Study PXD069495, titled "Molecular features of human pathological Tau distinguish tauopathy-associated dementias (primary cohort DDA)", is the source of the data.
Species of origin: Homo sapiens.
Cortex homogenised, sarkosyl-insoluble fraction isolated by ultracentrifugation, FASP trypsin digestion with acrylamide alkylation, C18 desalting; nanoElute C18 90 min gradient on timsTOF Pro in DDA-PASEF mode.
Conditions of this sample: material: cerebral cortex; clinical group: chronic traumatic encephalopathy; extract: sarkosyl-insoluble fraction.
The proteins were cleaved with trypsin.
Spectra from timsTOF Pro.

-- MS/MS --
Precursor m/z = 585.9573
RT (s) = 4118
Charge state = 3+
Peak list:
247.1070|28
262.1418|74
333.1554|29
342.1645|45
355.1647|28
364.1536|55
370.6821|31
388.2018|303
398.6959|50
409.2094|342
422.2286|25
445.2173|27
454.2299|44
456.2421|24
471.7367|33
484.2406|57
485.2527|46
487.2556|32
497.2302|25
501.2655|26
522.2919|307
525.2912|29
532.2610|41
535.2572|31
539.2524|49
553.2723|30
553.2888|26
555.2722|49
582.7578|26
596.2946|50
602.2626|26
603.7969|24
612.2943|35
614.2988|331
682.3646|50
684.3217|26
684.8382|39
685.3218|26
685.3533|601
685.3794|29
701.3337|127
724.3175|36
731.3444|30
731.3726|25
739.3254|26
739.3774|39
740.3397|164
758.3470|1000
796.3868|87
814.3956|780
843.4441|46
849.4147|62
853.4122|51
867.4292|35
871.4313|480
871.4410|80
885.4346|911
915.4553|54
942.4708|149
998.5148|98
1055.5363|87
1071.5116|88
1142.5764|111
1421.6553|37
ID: KMGAPESGLAEYLFDK
Estimated confidence: very strong, 99%
Chemical formula: C79H122N18O25S
Error: -2.8 ppm
Cleavages seen: 11 of 15
Protein's organism: Homo sapiens
Measured neutral mass: 1754.850 Da
Assignments:
y2: 262.1418
b7-H2O++: 342.1645
b4: 388.2018
y6-H2O++: 398.6959
y3: 409.2094
b10++: 471.7367
PESGL internal: 484.2406
b5: 485.2527
y4: 522.2919
YLFD internal: 539.2524
b6-H2O: 596.2946
b6: 614.2988
y12++: 684.8382
y5: 685.3533
b7: 701.3337
b8-H2O: 740.3397
b8: 758.3470
y6-H2O: 796.3868
y6: 814.3956
a9: 843.4441
b9-H2O: 853.4122
y7-H2O: 867.4292
b9: 871.4313
y7: 885.4346
b10: 942.4708
y8: 998.5148
y9: 1055.5363
b11: 1071.5116
y10: 1142.5764